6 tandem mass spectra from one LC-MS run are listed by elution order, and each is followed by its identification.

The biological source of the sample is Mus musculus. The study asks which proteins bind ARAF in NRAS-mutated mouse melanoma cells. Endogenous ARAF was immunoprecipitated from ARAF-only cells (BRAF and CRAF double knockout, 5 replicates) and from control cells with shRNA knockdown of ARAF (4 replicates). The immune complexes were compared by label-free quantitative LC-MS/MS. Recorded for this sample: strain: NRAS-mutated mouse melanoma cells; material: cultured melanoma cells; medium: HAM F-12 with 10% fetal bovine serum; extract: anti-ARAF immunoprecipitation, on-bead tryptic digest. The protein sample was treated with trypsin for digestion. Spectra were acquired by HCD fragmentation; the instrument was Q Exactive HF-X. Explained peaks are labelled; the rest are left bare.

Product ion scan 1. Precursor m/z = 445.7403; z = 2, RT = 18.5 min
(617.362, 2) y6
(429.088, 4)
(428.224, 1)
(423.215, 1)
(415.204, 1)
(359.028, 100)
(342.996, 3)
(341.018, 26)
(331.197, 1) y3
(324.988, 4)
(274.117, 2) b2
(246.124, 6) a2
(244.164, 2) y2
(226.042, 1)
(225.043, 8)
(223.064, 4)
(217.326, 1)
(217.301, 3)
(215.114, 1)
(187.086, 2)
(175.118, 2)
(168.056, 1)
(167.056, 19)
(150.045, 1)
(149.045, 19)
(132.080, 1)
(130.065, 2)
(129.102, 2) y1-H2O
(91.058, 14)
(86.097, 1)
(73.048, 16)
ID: SWTGKSPK
Match confidence: probable, 90%
Runners-up: -
Explained intensity: 6%
Order taken from the database: S1-W2, T3-K5, P7-K8

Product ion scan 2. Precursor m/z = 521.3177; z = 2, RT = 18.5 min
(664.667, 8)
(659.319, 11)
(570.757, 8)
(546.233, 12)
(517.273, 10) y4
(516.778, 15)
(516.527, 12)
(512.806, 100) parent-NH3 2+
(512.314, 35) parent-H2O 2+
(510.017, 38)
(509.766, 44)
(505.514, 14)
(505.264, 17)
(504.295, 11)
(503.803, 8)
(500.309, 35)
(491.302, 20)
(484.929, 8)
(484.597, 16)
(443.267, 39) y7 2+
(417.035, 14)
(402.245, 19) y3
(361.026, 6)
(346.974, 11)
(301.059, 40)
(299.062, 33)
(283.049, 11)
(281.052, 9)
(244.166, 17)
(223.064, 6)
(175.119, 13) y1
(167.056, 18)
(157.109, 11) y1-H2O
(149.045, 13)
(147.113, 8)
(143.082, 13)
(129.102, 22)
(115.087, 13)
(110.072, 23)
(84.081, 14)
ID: RVLRDVQR
Match confidence: secure, 99%
Runners-up: -
Explained intensity: 29%
Order taken from the database: V2-R4, V6-Q7

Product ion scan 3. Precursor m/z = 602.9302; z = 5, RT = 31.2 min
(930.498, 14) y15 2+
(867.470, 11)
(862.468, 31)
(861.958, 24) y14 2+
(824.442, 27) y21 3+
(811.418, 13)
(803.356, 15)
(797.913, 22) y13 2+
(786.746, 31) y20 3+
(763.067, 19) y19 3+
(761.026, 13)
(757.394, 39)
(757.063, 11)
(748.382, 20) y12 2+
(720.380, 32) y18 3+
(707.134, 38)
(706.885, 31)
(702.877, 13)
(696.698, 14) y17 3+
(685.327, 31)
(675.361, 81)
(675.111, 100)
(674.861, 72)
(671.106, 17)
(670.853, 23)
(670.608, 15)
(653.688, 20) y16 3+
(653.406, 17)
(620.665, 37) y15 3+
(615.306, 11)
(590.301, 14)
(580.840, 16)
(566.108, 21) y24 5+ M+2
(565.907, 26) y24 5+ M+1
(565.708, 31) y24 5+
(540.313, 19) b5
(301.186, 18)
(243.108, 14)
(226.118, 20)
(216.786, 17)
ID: SVKPQLAQAEVHKVPRPENEQLRNDK
Match confidence: probable, 90%
Runners-up: -
Explained intensity: 35%
Order taken from the database: S1-V2, K3-Q5, P15-K26

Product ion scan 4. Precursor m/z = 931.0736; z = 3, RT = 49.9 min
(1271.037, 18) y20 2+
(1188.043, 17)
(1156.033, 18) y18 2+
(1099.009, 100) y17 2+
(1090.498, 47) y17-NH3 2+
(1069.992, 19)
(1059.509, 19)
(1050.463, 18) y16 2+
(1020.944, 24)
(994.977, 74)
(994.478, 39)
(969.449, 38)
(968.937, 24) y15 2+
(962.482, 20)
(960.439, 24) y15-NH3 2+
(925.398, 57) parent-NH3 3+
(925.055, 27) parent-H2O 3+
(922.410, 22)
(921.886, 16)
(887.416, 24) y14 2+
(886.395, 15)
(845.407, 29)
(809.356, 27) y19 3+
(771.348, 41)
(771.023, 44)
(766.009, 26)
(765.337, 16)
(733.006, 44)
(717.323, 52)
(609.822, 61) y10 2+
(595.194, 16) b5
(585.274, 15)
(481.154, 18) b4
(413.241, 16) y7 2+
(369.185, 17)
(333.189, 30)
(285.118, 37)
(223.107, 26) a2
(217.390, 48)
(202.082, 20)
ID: YSDDNPYYNYYDTYERPRPGSR
Match confidence: probable, 90%
Runners-up: -
Explained intensity: 42%
Order taken from the database: Y1-S2, N9-D12, T13-E15, R16-R22

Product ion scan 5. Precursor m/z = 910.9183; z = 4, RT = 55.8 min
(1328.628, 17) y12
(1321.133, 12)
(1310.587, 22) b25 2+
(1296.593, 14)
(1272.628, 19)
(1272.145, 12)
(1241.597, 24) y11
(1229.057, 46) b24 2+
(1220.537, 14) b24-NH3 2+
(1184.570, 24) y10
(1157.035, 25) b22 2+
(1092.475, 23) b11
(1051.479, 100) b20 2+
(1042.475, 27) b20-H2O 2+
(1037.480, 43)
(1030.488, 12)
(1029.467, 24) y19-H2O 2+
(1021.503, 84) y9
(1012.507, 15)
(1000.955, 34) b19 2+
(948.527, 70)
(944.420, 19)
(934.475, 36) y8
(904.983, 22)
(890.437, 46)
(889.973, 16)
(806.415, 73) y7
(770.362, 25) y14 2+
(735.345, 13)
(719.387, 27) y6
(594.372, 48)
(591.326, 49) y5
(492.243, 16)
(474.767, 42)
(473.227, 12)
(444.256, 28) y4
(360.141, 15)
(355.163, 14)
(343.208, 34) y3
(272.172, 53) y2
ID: GPANGFRGGYDGYRPSFSNTPNSGYSQSQFTAPR
Match confidence: probable, 90%
Runners-up: -
Explained intensity: 63%
Order taken from the database: G1-D11, G12-N19, P21-N22, P33-R34

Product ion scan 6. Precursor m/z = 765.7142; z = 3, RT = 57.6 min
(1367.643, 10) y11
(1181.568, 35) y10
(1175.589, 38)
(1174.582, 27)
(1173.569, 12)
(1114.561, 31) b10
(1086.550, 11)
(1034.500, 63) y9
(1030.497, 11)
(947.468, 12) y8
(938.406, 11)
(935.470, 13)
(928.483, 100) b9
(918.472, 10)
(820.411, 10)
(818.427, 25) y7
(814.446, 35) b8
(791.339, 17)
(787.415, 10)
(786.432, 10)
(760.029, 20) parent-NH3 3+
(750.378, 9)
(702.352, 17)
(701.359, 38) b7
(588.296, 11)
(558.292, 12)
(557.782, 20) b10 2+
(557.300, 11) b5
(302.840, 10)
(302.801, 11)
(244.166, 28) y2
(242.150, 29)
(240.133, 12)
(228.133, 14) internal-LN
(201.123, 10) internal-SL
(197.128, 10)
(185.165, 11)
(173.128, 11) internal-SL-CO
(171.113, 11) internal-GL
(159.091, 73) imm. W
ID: RSLAESGLNWFSESEEKTPK
Match confidence: probable, 90%
Runners-up: -
Explained intensity: 64%
Order taken from the database: R1-E5, S6-G7, S14-T18, P19-K20